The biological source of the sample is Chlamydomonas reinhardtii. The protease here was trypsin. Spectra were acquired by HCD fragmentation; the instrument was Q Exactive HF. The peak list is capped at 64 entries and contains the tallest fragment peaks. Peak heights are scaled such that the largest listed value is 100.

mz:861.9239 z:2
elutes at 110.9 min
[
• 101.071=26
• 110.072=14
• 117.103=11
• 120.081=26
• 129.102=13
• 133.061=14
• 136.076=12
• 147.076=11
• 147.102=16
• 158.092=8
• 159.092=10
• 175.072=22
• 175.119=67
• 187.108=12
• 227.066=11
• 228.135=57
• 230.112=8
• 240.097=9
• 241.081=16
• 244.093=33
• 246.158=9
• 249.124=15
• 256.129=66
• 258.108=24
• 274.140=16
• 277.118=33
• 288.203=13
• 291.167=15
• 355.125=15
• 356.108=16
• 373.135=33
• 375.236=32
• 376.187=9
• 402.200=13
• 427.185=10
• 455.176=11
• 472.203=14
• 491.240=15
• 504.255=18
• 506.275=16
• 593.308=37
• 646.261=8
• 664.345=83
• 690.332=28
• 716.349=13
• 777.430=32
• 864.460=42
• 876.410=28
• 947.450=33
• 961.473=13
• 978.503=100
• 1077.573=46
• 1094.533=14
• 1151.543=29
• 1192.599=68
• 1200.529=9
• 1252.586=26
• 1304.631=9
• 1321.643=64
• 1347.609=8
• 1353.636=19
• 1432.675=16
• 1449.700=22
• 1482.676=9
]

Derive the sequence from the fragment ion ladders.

For the precursor at m/z 861.9239 in charge state 2+, the neutral mass is 1721.833 Da.

The y-ion series, read from the C-terminus, with a start of 19.018 (water plus a proton):
y1 175.119: +156.101 = R
y2 288.203: +113.084 = L/I
y3 375.236: +87.033 = S
y4 506.275: +131.039 = M
y5 593.308: +87.033 = S
y6 664.345: +71.037 = A
y7 777.430: +113.085 = L/I
y8 864.460: +87.030 = S
y9 978.503: +114.043 = N
y10 1077.573: +99.070 = V
y11 1192.599: +115.026 = D
y12 1321.643: +129.044 = E
y13 1449.700: +128.057 = Q
Taking the last y ion from MH+ leaves 273.14 = residues left unassigned

The b ions, taken from the N-terminus, build up from a proton (1.007):
b2 175.072: +174.065 = tentatively S + S
b3 274.140: +99.068 = V
b4 402.200: +128.060 = Q

Reading, N- to C-terminus: [174.065 Da]VQEDVNSLASMSLR (unresolved stretches are given as masses). I and L are not distinguished.

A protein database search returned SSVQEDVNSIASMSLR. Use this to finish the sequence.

- SS: calculated 174.064, observed 174.065
Its calculated mass is 1721.825 Da, and the precursor gives 1721.833.

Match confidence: firm, 99%
Ions assigned: imm. Q 101.071, a2+ 147.076, y1-NH3+ 158.092, b2+ 175.072, y1+ 175.119, int(SV) 187.108, int(VQ) 228.135, int(QE-CO) 230.112, int(QE-H2O) 240.097, b3-H2O+ 256.129, int(QE) 258.108, b3+ 274.140, y2+ 288.203, int(QED-H2O) 355.125, int(QED) 373.135, y3+ 375.236, b4+ 402.200, int(VQED) 472.203, y4+ 506.275, y5+ 593.308, y6+ 664.345, y13-H2O++ 716.349, y7+ 777.430, y8+ 864.460, y9-NH3+ 961.473, y9+ 978.503, y10+ 1077.573, y11+ 1192.599, b12-NH3+ 1200.529, y12+ 1321.643, y13-NH3+ 1432.675, y13+ 1449.700